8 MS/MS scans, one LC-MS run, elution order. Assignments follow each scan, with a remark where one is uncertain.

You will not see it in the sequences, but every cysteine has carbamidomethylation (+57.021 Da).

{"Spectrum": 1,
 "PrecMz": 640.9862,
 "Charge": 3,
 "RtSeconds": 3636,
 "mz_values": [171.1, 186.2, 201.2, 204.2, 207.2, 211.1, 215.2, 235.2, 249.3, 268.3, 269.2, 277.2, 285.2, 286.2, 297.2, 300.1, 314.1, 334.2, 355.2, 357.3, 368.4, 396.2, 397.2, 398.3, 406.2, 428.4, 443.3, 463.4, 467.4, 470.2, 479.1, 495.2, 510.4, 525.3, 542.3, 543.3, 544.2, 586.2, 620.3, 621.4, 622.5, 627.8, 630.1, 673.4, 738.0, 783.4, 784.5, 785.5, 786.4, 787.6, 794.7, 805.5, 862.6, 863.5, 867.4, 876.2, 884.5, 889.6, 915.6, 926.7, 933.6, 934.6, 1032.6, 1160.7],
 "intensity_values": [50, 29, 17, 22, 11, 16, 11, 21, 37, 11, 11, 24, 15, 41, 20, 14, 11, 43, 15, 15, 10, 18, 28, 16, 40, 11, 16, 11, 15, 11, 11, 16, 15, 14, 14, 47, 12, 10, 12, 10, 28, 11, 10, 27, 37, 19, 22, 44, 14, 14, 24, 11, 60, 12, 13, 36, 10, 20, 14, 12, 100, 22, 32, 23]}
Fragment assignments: 171.1 = b2, 186.2 = y2-H2O, 204.2 = y2, 334.2 = b3, 406.2 = y4, 467.4 = y9^2, 525.3 = y5-H2O, 543.3 = y5, 544.2 = y5 13C, 673.4 = y13^2, 738.0 = y14^2, 785.5 = y15-H2O^2, 794.7 = y15^2, 805.5 = y7, 862.6 = y8, 863.5 = y8 13C, 876.2 = y16^2, 889.6 = b8, 933.6 = y9, 934.6 = y9 13C, 1032.6 = y10, 1160.7 = y11
Proposed peptide: VAYLEGQQVAGYVHSN[Deamidated]GK (prob. 0.95)

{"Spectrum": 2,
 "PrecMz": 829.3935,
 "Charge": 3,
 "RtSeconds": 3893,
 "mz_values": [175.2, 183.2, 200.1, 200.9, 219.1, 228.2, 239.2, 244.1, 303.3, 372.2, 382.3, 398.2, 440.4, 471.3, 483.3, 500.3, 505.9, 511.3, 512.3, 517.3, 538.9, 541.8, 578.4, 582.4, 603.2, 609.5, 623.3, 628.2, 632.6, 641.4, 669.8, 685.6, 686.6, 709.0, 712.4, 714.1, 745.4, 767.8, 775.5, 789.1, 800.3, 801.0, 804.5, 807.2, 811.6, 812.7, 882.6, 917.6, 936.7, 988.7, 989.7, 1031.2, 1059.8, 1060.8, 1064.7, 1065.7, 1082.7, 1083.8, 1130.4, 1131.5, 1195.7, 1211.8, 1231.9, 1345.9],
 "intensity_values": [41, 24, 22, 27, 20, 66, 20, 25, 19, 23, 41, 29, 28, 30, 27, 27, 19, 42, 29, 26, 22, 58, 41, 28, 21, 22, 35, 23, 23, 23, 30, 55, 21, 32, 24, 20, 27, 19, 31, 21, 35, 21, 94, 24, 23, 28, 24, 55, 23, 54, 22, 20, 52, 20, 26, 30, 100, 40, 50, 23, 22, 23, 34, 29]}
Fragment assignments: 200.1 = a2 or y2-H2O, 228.2 = b2, 483.3 = y5-NH3, 500.3 = y5, 511.3 = b5-H2O, 541.8 = y11^2, 628.2 = y6, 641.4 = b6-NH3, 685.6 = y7, 686.6 = y7 13C, 800.3 = y8, 801.0 = y15^2, 1065.7 = y20^2, 1082.7 = y11, 1083.8 = y11 13C, 1130.4 = y21^2, 1211.8 = y12
Proposed peptide: LNEGDEVEFEIEPGQN[Deamidated]GKGPQAK (prob. 0.85)

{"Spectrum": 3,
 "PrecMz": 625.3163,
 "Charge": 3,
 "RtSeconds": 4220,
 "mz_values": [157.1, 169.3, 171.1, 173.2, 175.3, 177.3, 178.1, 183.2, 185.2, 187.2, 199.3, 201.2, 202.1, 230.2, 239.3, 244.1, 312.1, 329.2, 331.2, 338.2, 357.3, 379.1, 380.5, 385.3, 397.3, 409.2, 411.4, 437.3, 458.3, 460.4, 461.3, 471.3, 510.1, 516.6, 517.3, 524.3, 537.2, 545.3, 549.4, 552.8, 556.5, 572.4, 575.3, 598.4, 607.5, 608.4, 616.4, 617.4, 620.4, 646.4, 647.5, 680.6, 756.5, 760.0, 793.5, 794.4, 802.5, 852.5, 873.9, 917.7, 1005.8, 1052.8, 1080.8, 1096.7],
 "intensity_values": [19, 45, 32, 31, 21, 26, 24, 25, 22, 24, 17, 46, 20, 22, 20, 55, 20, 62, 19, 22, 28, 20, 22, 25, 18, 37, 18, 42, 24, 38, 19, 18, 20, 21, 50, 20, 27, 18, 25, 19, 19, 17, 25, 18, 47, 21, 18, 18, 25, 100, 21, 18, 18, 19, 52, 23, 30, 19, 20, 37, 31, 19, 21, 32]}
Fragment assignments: 173.2 = a2, 175.3 = y1, 183.2 = b2-H2O, 201.2 = b2, 329.2 = y3, 517.3 = y5, 537.2 = b10^2, 556.5 = b11-H2O^2, 646.4 = y6, 647.5 = y6 13C, 680.6 = y13^2, 802.5 = y8
Proposed peptide: LSLNSPVM[Oxidation]VN[Deamidated]GVETSPGR (prob. 0.85)

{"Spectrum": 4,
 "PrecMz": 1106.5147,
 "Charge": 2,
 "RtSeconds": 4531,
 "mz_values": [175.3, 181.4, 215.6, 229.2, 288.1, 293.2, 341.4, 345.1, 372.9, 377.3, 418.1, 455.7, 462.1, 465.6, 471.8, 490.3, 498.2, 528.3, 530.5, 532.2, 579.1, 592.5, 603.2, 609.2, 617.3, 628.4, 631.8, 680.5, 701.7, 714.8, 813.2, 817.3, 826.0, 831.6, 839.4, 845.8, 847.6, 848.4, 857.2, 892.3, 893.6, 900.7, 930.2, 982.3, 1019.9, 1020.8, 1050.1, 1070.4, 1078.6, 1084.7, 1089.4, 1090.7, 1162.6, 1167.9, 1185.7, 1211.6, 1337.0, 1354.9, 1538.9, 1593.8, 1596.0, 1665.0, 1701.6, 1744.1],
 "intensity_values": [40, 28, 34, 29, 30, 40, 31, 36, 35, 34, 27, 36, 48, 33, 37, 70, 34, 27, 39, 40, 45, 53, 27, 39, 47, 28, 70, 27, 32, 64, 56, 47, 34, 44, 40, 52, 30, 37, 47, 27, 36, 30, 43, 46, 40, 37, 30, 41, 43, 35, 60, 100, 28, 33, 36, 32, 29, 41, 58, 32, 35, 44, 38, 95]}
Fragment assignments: 175.3 = y1, 377.3 = y3, 528.3 = a5, 592.5 = y5, 847.6 = y8, 1019.9 = y10, 1090.7 = y11, 1354.9 = y13
Proposed peptide: YGTFSATETYAGDAALSQTTR picked at isotope +1 (prob. 0.80)

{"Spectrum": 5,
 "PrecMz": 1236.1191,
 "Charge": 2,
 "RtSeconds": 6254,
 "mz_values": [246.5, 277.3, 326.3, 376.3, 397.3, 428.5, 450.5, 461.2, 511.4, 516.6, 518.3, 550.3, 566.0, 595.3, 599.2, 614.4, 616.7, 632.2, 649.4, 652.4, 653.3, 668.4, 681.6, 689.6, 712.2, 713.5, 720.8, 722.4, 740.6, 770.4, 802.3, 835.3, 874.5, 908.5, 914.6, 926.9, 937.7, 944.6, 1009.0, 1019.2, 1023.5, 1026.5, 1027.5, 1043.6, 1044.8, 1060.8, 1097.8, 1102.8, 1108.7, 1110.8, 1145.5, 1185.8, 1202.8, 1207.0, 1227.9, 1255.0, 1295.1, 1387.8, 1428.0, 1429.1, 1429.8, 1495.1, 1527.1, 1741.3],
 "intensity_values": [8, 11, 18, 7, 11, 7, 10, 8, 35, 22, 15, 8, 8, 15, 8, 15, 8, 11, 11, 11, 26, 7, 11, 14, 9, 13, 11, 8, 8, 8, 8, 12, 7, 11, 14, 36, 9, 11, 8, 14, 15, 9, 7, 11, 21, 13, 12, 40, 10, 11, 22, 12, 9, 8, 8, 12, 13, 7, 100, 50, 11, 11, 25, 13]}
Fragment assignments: 450.5 = y4, 614.4 = b7-NH3, 689.6 = y7, 713.5 = b8-NH3, 944.6 = b10, 1043.6 = b11, 1102.8 = y11, 1428.0 = y14, 1429.1 = y14 13C, 1527.1 = y15, 1741.3 = y17
Proposed peptide: ASDEGGNVTIVPIDPANMPAAFVGK picked at isotope +1 (prob. 0.85)

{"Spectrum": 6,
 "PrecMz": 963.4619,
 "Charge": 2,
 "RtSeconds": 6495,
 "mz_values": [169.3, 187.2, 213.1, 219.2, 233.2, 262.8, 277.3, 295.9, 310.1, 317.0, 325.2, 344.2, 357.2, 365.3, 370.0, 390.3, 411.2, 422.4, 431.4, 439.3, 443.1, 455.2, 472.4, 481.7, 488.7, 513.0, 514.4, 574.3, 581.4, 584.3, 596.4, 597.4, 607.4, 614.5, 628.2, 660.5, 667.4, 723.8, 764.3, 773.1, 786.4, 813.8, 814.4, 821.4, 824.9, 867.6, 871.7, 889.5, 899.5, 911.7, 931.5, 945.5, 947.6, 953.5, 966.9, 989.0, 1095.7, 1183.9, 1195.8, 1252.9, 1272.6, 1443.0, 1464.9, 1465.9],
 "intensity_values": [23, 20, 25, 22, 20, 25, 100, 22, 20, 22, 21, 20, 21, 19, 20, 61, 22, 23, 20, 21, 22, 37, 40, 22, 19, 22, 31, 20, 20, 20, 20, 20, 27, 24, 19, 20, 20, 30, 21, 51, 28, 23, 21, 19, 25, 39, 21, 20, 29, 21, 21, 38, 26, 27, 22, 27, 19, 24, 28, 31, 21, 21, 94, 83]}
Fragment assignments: 277.3 = b2, 390.3 = b3, 472.4 = y3-NH3, 947.6 = y7, 1195.8 = y9, 1252.9 = y10, 1464.9 = y12, 1465.9 = y12 13C
Proposed peptide: FELAPDGTFEEISQWR picked at isotope +1 (prob. 0.50)

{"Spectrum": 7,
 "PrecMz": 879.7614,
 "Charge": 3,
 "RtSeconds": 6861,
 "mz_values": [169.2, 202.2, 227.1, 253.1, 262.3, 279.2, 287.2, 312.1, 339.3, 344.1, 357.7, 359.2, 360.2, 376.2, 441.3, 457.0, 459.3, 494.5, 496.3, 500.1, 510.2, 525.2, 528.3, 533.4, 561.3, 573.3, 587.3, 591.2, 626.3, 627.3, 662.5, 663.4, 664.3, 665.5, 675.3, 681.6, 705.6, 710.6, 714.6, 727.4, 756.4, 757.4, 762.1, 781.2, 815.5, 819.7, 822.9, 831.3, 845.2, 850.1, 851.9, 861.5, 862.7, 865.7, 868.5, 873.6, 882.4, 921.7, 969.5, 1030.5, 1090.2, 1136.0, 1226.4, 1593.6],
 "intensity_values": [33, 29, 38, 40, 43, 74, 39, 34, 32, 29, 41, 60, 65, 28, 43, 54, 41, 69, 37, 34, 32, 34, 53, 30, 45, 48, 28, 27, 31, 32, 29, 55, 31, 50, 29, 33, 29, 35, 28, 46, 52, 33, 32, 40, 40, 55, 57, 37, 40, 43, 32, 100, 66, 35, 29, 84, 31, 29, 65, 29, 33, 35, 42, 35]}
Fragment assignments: no ion series assigned
Proposed peptide: no peptide assigned

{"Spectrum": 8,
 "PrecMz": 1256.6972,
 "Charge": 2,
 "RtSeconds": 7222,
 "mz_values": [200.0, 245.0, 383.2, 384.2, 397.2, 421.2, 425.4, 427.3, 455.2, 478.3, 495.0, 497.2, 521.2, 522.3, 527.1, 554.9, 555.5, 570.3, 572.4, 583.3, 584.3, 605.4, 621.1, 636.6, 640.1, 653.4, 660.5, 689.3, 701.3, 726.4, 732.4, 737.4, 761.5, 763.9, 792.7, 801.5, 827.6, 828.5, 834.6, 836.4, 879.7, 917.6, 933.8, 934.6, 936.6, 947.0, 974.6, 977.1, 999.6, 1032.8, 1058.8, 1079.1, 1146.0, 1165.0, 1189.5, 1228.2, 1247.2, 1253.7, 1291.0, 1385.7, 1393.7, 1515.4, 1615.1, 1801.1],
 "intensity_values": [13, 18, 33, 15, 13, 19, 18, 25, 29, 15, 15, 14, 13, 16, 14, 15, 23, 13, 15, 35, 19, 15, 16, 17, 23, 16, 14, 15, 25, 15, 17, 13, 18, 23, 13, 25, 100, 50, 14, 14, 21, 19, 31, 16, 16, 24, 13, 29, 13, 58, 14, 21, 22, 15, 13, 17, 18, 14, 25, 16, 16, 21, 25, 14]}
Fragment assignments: 455.2 = a5, 570.3 = b6, 583.3 = y5-NH3 or b12-H2O^2, 726.4 = b7, 827.6 = b8, 1247.2 = precursor-H2O^2, 1385.7 = y14
Proposed peptide: LAQAVSRTGELGVVSGTGIDNVLVR picked at isotope +1 (prob. 0.50)

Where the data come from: Peptides were generated by digestion with trypsin. Fragmentation was done with HCD. Fragments were measured at unit resolution, so match them within 0.5 m/z.